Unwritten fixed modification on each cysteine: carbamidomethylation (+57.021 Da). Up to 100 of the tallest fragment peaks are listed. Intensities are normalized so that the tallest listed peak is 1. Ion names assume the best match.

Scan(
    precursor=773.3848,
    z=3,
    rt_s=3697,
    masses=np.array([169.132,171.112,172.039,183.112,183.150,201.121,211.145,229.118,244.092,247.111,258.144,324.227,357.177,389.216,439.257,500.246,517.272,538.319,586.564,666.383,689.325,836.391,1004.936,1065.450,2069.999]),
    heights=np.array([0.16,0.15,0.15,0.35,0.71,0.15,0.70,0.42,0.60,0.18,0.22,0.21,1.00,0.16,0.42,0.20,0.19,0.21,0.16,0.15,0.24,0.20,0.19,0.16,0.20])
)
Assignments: 389.216 y(3), 517.272 y(4), 689.325 y(6), 836.391 y(7), 1065.450 y(9), 229.118 b(2), 357.177 b(3), 666.383 b(6), 258.144 y(2)-NH3, 500.246 y(4)-NH3, 201.121 a(2), 183.150 int. PI-CO, 211.145 int. PI, 244.092 int. DQ, 247.111 int. VM[+15.9949], 324.227 int. PII, 439.257 int. PIID
Ranked matches:
1. IDQVPIIDVM[+15.9949]INDFGDQNQK (probable, 90%)
Chemical formula: C100H160N26O35S | Precursor error: +2.8 ppm | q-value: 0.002

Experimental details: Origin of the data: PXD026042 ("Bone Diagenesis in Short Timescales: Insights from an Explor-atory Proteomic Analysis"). Organism: Rattus rattus. Experimental condition: material: limb bone; extract: acid-insoluble guanidine hydrochloride extract. The protein sample was treated with trypsin for digestion. The data come from Q Exactive HF.